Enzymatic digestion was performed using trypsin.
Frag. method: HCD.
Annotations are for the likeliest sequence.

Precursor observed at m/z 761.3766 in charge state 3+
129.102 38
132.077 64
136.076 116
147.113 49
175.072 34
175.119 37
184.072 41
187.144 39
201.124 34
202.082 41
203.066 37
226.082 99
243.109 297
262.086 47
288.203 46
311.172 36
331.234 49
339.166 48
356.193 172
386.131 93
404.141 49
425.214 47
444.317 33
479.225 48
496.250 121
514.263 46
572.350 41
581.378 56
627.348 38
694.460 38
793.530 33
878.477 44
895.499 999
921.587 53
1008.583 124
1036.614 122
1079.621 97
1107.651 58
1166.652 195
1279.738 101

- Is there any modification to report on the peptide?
  Yes. On the peptide: oxidation on M10 and deamidation on N12.

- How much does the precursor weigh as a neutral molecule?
  Neutral mass = 3 × (m/z − 1.00728) = 2281.108 Da.

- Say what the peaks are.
    147.113 y1 +K
  331.234 y3 +AL
  444.317 y4 +L
  581.378 y5 +H
  694.460 y6 +I
  793.530 y7 +V
  921.587 y9 +GA
  1036.614 y10 +N(deam)
  1107.651 y11 +A
  203.066 b2 +DS
  404.141 b4 +NS
  129.102 y1-18
  386.131 b4-18
  175.072 a2
  136.076 imm Y

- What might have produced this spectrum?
  DSNSLAYYNM(ox)AN(deam)GAVIHLALK (high, 99%)

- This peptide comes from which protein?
  Splicing factor 3A subunit 1 (SF3A1, Q15459, Homo sapiens), residues 766 to 786.

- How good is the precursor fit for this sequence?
  Theoretical m/z = 761.3756, thus error = +1.4 ppm.

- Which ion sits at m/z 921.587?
  The ion y9 gives the peak at m/z 921.587; it corresponds to the last 9 residues (GAVIHLALK), charge 1+.